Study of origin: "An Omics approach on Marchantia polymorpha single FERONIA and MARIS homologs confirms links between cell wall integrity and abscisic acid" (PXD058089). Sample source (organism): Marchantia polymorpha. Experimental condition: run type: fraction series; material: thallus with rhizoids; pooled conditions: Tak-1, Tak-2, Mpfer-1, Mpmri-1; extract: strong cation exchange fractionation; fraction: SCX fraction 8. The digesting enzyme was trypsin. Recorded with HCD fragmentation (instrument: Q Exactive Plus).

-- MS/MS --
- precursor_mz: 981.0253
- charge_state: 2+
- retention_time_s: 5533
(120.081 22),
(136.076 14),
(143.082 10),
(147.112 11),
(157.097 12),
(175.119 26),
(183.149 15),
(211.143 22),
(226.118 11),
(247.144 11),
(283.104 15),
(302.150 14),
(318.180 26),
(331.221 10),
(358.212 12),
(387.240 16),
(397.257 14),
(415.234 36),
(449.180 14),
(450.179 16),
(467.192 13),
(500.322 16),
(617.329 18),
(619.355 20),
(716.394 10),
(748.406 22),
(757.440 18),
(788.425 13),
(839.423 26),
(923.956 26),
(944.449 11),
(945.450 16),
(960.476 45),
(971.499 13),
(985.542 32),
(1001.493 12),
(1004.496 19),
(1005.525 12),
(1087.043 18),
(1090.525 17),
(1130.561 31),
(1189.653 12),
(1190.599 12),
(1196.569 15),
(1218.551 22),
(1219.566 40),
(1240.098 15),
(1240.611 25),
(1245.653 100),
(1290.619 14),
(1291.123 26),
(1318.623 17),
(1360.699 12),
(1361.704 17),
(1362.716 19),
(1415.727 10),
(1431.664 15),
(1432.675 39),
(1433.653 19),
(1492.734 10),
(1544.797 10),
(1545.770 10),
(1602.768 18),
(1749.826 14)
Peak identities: immonium F = 120.081, immonium Y = 136.076, y1+ = 147.112, b2+ = 247.144, b3+ = 318.180, b7+ = 716.394, y7+ = 757.440, y9+ = 985.542, y11+ = 1245.653, y14+ = 1544.797
Leading candidate: FVAVEGLPYPMPISAIEK (fairly confident)
Chemical formula: C93H145N19O25S | Theoretical neutral mass: 1960.0380 Da | Precursor mass error: -1.0 ppm | Backbone bonds with an ion: 7 of 17 | Measured neutral mass: 1960.036 Da | Residues the ladder does not order: F1-V2, E5-L7, P8-Y9, P10-M11, P12-E17